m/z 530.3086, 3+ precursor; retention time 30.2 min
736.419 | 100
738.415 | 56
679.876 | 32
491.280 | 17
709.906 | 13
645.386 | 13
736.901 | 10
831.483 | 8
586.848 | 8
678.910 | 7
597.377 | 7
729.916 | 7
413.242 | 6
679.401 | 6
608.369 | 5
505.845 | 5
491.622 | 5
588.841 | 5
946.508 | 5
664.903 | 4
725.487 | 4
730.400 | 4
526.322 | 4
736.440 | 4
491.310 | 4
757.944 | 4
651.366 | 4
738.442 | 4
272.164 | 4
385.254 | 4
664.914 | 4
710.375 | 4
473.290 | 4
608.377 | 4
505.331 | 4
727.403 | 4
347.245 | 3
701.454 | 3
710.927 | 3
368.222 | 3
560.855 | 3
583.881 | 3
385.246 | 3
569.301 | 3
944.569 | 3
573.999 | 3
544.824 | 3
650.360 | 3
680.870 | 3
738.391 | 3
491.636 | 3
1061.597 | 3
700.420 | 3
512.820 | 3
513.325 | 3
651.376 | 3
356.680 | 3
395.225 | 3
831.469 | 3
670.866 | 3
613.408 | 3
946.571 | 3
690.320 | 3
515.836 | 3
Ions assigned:
588.84 → y11++
645.39 → y12++
709.91 → y13++
738.42 → y14++
413.24 → b4+
526.32 → b5+
597.38 → b12++
678.91 → b13++
736.42 → b14++
395.23 → b4-H2O+
727.40 → b14-H2O++
272.16 → a3+
385.25 → a4+
Proposed sequence: IGEIIGKRGIVGYDV
Certainty: confident, 99%
Mods: none
Elemental formula: C72H121N19O21
Calculated monoisotopic mass: 1587.8984 Da
Precursor error: +3.5 ppm
Explained intensity: 48%
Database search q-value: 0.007
Protein match: ATP synthase F(0) complex subunit g, mitochondrial (Atp5mg, Q9CPQ8)
Location: 89-103
Observed mass: 1587.904 Da
Stretches of unproven order: G6-G12

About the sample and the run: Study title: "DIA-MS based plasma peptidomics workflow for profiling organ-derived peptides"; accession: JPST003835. The sample derives from Mus musculus. Undigested sample; no protease applied. MS/MS acquired on timsTOF HT.